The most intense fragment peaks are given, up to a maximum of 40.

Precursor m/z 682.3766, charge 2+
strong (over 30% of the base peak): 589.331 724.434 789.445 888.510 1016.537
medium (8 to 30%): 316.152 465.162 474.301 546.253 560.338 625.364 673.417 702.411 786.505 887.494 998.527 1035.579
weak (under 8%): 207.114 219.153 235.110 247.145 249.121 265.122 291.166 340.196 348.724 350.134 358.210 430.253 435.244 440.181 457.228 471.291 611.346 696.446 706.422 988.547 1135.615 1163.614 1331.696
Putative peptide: YADDILIGVLGSK
Confidence: 90%
Modified residues: none; Molecular formula: C62H102N14O20; Theoretical neutral mass: 1362.7395 Da; Bonds covered: 7 of 12; From protein: Putative COX1/OXI3 intron 1 protein (AI1, P03875); Location: 522-534; Measured neutral mass: 1362.739 Da; Residues the ladder does not order: Y1-A2, G8-L10, G11-K13
Matched peaks: a2 at 207.114, b2 at 235.110, y3 at 291.166, b3 at 350.134, b4 at 465.162, y6 at 560.338, y7 at 673.417, y8 at 786.505

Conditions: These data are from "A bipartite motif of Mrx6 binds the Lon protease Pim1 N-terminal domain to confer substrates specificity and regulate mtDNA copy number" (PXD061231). In terms of species, the sample is from Saccharomyces cerevisiae. Conditions of this sample: material: mitochondria. Enzymatic digestion was performed using trypsin. Measurements were performed with impact II as the instrument. The software merged each recognised isotope cluster into one peak at charge 1.